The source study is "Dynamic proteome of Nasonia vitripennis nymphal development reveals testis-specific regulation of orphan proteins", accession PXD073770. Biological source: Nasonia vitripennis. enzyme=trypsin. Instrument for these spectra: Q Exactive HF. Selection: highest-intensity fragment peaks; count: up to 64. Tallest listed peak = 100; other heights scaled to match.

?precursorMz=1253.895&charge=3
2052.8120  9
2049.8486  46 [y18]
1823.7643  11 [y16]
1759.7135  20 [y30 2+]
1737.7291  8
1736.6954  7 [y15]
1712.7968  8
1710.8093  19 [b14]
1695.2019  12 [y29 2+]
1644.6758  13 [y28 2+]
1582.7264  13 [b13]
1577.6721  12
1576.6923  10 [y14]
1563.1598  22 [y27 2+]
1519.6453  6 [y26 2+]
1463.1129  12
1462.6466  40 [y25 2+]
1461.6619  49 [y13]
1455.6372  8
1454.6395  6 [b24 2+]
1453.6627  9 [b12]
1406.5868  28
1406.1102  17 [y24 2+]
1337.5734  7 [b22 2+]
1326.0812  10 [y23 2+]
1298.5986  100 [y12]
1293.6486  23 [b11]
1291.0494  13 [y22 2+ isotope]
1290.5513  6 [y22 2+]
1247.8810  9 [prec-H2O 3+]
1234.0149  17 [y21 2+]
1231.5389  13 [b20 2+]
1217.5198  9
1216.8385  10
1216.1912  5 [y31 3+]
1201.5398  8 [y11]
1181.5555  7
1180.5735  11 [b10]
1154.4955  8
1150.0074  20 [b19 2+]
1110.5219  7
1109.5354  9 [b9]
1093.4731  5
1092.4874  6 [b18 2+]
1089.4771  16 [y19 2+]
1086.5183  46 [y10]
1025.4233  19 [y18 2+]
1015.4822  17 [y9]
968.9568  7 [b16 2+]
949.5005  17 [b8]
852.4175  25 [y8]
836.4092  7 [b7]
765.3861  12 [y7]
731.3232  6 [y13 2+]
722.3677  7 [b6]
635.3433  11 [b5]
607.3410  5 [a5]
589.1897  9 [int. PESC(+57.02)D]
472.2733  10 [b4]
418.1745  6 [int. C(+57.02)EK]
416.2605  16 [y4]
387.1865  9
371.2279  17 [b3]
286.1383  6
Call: LKETYSNLC(+57.02)ALC(+57.02)EKPESC(+57.02)DYPDAYSGYEGALR
Certainty: 0.99
Monoisotopic mass: 3758.6539 Da
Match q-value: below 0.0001
From protein: Transferrin (A0A7M7QMN1)
Location: 205-236
Organism: Nasonia vitripennis